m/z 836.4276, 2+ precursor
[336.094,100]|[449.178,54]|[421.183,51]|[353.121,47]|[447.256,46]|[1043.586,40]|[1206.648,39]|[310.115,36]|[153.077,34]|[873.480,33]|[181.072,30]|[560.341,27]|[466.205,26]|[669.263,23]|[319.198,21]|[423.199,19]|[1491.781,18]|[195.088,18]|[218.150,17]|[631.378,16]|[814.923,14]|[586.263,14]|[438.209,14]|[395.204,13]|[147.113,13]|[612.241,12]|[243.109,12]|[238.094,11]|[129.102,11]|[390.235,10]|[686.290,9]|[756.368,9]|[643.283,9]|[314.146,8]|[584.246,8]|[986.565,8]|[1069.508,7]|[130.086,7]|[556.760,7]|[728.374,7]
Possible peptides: {"(+43.01)-HGDIYGINQALGATAK": 0.99}
Mods: carbamylation on the N-terminus
Elemental formula: C72H114N22O24
Calculated monoisotopic mass: 1670.8376 Da
Error: +1.8 ppm
Protein: Diacylglycerol kinase alpha (DGKA, P23743)
Organism: Homo sapiens
Observed mass: 1670.841 Da
Annotated peaks: {"b(3)": 353.121, "y(5)": 447.256, "y(11)": 1043.586, "y(12)": 1206.648, "a(1)": 153.077, "y(9)": 873.480, "b(1)": 181.072, "y(6)": 560.341, "b(4)": 466.205, "y(3)": 319.198, "y(15)": 1491.781, "y(2)": 218.150, "y(7)": 631.378, "a(4)": 438.209, "y(1)": 147.113, "NQ internal": 243.109, "b(2)": 238.094, "y(1)-H2O": 129.102, "y(4)": 390.235, "b(6)": 686.290, "NQA internal": 314.146, "y(10)": 986.565, "y(1)-NH3": 130.086, "b(10) 2+": 556.760}

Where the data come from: The material is from Homo sapiens. Sample details: clinical group: histologically normal; time: adult; material: CD4+ T cells; extract: basic reversed-phase peptide fractionation; method: basic reversed-phase fractionation, LTQ Orbitrap Elite; fraction: 12. Ion dissociation was performed by HCD.